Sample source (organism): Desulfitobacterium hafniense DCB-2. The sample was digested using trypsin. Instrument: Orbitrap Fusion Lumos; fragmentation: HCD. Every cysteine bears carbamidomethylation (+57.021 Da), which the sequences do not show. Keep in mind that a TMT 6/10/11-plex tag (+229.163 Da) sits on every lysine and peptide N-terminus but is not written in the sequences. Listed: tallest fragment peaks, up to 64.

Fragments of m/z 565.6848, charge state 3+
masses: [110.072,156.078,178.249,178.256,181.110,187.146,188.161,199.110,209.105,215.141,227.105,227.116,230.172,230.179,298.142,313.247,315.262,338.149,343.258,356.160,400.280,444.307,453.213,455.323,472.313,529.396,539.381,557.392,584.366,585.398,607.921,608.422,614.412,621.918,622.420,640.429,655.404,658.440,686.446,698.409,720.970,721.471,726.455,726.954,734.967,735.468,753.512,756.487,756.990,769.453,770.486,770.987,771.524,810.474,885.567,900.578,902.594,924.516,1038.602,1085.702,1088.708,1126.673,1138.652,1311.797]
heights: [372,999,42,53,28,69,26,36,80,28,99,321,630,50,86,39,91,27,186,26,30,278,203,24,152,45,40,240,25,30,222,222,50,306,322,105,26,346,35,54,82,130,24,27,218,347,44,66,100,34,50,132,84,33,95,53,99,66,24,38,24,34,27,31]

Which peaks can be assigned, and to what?
156.078 → y1 +H
227.116 → y2 +A
356.160 → y3 +E
453.213 → y4 +P
810.474 → y5 +K
924.516 → y6 +N
1138.652 → y8 +TI
343.258 → b1 +I
444.307 → b2 +T
557.392 → b3 +I
658.440 → b4 +T
771.524 → b5 +I
885.567 → b6 +N
621.918 → b7^2 +K
734.967 → b9^2 +PE
770.486 → b10^2 +A
209.105 → y2-H2O
338.149 → y3-H2O
539.381 → b3-H2O
640.429 → b4-H2O
753.512 → b5-H2O
726.455 → b9-NH3^2
315.262 → a1
529.396 → a3
187.146 → int. TI-CO
199.110 → int. PE-CO
215.141 → int. TI
227.105 → int. PE
298.142 → int. PEA
455.323 → int. KP
472.313 → int. NK
584.366 → int. KPE
585.398 → int. INK
655.404 → int. KPEA
686.446 → int. TINK
698.409 → int. NKPE
110.072 → Imm-H
230.172 → intact tag
622.420 → b7^2 13C
726.954 → b9-NH3^2 13C
735.468 → b9^2 13C

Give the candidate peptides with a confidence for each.
ITITINKPEAH (very high)